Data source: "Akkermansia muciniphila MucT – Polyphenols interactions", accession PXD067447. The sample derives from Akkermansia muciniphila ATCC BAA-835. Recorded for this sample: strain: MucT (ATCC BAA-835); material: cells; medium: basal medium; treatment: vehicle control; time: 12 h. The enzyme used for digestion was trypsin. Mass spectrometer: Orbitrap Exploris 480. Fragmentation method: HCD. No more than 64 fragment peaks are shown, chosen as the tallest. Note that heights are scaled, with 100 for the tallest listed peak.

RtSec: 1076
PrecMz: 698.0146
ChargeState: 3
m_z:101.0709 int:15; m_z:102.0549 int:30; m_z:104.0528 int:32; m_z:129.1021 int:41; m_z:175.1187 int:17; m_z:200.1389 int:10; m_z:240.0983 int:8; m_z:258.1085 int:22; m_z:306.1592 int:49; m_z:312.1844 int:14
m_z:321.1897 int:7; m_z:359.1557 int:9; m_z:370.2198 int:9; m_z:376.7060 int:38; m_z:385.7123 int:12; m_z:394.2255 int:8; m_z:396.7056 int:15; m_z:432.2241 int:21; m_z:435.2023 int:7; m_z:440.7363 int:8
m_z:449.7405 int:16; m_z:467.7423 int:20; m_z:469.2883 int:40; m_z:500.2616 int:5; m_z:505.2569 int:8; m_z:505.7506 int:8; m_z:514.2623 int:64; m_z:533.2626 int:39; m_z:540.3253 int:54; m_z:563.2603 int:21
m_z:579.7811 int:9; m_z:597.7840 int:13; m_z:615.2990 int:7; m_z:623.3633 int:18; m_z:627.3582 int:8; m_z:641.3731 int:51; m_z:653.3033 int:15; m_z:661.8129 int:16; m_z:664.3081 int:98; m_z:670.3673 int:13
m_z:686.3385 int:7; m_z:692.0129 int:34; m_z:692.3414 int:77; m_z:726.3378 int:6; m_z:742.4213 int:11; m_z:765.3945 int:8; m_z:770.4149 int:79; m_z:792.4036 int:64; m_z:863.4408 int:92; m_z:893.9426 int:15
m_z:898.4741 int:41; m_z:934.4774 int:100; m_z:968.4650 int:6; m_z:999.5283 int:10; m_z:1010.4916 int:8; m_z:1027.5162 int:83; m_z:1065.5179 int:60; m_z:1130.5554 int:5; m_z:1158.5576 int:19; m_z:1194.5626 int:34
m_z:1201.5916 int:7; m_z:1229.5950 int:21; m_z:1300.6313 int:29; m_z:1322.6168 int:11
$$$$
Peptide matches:
- RAAAVATEQEMAAKTQEMR, probability 0.99
PTMs: none | Elemental formula: C84H146N28O30S2 | Explained intensity: 95% | Backbone bonds with an ion: 16 of 18 | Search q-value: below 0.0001 | Source protein: Flotillin-like protein FloA (floA, B2UQ16) | Order not shown by the fragments: none
What each peak is:
Imm-Q 101.0709
Imm-E 102.0549
Imm-M 104.0528
y1 175.1187
internal AK 200.1389
internal EQ-18 240.0983
internal EQ 258.1085
y2 306.1592
b7-18(2+) 312.1844
b7(2+) 321.1897
internal TEQ 359.1557
b4 370.2198
b8-18(2+) 376.7060
b8(2+) 385.7123
y6(2+) 396.7056
y7(2+) 432.2241
y3 435.2023
b9-18(2+) 440.7363
b9(2+) 449.7405
y8(2+) 467.7423
b5 469.2883
b10-18(2+) 505.2569
b10-17(2+) 505.7506
b10(2+) 514.2623
y9(2+) 533.2626
b6 540.3253
y4 563.2603
b11(2+) 579.7811
y10(2+) 597.7840
b12(2+) 615.2990
b7-18 623.3633
b7 641.3731
y11-17(2+) 653.3033
y11(2+) 661.8129
y5 664.3081
parent-18(3+) 692.0129
parent-17(3+) 692.3414
y12(2+) 726.3378
a8 742.4213
b15(2+) 765.3945
b8 770.4149
y6 792.4036
y7 863.4408
b17(2+) 893.9426
b9 898.4741
y8 934.4774
y18(2+) 968.4650
a10 999.5283
b10-17 1010.4916
b10 1027.5162
y9 1065.5179
a11 1130.5554
b11 1158.5576
y10 1194.5626
a12 1201.5916
b12 1229.5950
b13 1300.6313
y11 1322.6168